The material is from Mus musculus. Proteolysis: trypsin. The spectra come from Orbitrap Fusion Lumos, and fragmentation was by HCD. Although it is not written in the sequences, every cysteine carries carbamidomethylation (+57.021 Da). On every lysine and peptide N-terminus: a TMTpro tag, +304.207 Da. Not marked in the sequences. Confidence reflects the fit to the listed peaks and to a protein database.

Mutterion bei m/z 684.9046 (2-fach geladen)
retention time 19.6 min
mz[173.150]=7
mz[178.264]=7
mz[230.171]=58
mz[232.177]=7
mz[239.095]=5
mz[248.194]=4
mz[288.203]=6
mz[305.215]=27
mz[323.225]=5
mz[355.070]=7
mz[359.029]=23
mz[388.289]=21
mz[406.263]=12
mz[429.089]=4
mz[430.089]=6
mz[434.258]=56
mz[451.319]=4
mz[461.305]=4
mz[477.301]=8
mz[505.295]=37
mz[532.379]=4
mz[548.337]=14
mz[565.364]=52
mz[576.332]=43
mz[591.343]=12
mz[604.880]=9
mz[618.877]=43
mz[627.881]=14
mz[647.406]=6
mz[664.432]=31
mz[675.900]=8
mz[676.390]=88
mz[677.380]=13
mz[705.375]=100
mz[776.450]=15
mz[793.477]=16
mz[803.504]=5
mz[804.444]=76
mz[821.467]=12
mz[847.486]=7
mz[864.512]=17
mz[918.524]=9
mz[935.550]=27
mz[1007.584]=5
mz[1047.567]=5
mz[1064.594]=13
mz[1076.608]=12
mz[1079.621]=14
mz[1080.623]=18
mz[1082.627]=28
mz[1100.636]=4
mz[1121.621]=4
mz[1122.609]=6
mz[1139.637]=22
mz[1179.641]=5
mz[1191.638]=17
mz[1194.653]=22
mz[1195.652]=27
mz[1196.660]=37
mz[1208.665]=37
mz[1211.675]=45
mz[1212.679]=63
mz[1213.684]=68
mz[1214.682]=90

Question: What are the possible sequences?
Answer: EAAEVKN
Estimated probability: 99%

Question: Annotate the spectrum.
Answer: 305.215: whole tag; 406.263: a1; 434.258: b1; 477.301: a2; 505.295: b2; 532.379: int. VK; 548.337: a3; 565.364: y2; 576.332: b3; 618.877: b6^2+; 647.406: y3-NH3; 664.432: y3; 675.900: precursor-H2O^2+; 676.390: precursor-NH3^2+; 677.380: a4; 705.375: b4; 776.450: y4-NH3; 793.477: y4; 804.444: b5; 847.486: y5-NH3; 864.512: y5; 918.524: y6-NH3; 935.550: y6

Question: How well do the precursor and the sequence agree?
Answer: Calculation gives m/z 684.9026, hence an error of +3.0 ppm.

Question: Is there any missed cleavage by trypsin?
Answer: Yes; the enzyme missed 1, after K6.

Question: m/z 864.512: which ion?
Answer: The ion observed at m/z 864.512 is y5. It represents the last 5 residues (AEVKN), charge 1+.

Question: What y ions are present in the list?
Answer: y2, y3, y4, y5 and y6.